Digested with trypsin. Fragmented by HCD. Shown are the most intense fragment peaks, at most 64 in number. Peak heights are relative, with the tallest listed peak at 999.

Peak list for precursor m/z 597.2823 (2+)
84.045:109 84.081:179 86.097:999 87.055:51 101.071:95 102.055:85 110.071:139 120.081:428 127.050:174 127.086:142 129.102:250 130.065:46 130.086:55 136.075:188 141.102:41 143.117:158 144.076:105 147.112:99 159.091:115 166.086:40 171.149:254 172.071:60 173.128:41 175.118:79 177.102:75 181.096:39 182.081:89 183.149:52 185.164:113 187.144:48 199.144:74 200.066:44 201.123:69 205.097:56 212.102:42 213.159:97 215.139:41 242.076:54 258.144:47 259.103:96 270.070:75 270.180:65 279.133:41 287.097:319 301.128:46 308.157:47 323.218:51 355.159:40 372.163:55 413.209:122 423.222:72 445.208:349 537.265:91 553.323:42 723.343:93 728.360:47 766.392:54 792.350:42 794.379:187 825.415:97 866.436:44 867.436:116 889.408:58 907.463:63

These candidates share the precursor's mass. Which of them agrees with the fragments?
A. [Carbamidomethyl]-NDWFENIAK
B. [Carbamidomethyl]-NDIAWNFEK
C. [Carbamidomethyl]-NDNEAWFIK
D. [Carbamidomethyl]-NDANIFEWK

Option B. Tally of matched b and y ions: 4 for A, 8 for B, 4 for C and 4 for D.

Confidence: probable, 85%
Identified fragments: 84.045 -> Imm-E-H2O, 84.081 -> Imm-K-NH3, 86.097 -> Imm-L/I, 87.055 -> Imm-N, 102.055 -> Imm-E, 120.081 -> Imm-F, 129.102 -> y1-H2O, 130.086 -> y1-NH3, 144.076 -> a1, 147.112 -> y1, 159.091 -> Imm-W, 172.071 -> b1, 258.144 -> y2-H2O, 259.103 -> a2, 270.070 -> b2-NH3, 287.097 -> b2, 301.128 -> int. WN, 372.163 -> int. AWN, 423.222 -> y3, 537.265 -> y4, 723.343 -> y5, 794.379 -> y6, 907.463 -> y7